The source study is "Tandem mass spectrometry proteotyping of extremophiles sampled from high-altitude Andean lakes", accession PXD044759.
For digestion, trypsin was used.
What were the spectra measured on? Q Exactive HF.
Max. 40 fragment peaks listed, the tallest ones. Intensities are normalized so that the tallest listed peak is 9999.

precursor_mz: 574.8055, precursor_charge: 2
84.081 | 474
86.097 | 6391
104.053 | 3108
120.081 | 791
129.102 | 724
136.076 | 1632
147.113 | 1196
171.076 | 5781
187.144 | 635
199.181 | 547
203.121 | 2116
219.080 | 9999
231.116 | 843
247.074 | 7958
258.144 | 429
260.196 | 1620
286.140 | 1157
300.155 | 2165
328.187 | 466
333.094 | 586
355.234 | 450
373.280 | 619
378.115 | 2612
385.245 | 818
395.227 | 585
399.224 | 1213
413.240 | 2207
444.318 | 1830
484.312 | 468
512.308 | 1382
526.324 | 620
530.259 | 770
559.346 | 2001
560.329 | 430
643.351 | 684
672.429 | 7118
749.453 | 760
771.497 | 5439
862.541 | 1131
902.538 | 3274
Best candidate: DMMVLDALIK
Posterior probability: 0.75
Alternatives: DMMVLDALLK 0.20
Assignments (top candidate):
219.080	a2
247.074	b2
672.429	y6
86.097	immonium L/I
771.497	y7
902.538	y8
104.053	immonium M
378.115	b3
413.240	internal-LDAL
300.155	internal-LDA
203.121	internal-MV-CO
559.346	y5
444.318	y4
260.196	y2
399.224	internal-VLDA
147.113	y1
231.116	internal-MV
129.102	y1-H2O
373.280	y3
84.081	immonium K-NH3
328.187	internal-VLD